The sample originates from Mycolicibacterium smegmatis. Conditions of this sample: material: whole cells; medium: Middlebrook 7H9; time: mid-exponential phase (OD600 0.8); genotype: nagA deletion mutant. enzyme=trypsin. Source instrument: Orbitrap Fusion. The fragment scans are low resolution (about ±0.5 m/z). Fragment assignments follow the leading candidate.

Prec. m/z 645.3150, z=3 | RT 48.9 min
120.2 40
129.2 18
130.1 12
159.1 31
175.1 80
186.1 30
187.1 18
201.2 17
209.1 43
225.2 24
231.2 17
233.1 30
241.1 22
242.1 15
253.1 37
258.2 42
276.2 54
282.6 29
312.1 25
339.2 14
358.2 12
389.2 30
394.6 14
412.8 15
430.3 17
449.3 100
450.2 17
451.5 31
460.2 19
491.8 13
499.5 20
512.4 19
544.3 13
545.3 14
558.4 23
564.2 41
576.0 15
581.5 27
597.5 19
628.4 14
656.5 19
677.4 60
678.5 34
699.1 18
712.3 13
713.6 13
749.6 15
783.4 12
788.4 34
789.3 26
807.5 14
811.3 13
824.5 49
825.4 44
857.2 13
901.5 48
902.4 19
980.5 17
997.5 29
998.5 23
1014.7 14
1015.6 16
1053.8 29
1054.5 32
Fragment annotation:
| m/z | ion |
|---|---|
| 175.1 | y1 +R |
| 312.1 | y2 +H |
| 449.3 | y3 +H |
| 225.2 | y3++ |
| 564.2 | y4 +D |
| 677.4 | y5 +L |
| 339.2 | y5++ |
| 824.5 | y6 +F |
| 412.8 | y6++ |
| 699.1 | y12++ |
| 783.4 | b7 |
| 997.5 | b9 +VD |
| 499.5 | b9++ |
| 258.2 | a2 |
| 120.2 | immonium F |
| 159.1 | immonium W |
| 450.2 | y3 M+1 |
| 678.5 | y5 M+1 |
| 998.5 | b9 M+1 |
Proposed peptide: WVDHGTSVDLFLDHHR (very strong)
Modified residues: none; Calculated mass: 1932.9231 Da; Precursor error: +0.0 ppm; Matched intensity: 40%; Cleavages seen: 9 of 15; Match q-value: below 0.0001; Observed mass: 1932.923 Da; Order not shown by the fragments: W1-H4, G5-S7, V8-D9